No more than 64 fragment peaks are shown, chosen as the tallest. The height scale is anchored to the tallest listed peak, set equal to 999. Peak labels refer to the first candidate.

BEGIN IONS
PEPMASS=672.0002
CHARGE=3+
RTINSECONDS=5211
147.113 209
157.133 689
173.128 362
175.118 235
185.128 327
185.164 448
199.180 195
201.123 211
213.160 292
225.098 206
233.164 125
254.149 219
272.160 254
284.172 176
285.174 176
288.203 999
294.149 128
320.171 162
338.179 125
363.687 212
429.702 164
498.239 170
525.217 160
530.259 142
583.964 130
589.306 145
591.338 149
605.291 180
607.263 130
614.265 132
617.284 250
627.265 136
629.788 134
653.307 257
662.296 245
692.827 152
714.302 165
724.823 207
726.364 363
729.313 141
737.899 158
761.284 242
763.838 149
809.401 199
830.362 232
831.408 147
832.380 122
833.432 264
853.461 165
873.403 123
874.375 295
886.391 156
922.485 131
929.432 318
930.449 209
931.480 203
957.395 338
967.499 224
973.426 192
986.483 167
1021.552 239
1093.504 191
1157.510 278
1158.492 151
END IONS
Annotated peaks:
288.203  y2
726.364  y5
173.128  a2
929.432  b8
1021.552  y8-CH4SO
175.118  y1
830.362  b7
363.687  y5²⁺
201.123  b2
809.401  y6-CH4SO
605.291  y14³⁺
986.483  y7
320.171  b3-H2O
589.306  y4
922.485  y7-CH4SO
338.179  b3
873.403  y6
Best candidate: ISHYEEAVVLM[Oxidation]HWDLR (confidence 99%)
Modified residues: oxidation on M11
Chemical formula: C91H136N24O26S
Mass error: +0.5 ppm
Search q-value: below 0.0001
Species: Bacillus atrophaeus
Precursor neutral mass: 2012.979 Da

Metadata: Source organism: Bacillus atrophaeus ATCC 9372. Shotgun proteomics was used to catalogue the proteome of Bacillus atrophaeus spores, a biological indicator used to test decontamination procedures. Four spore protein samples were analysed. Recorded for this sample: strain: ATCC 9372; material: spores; extract: SDS-PAGE single band, trypsin digest. Proteolytic enzyme: trypsin. Instrument of acquisition: Q Exactive HF.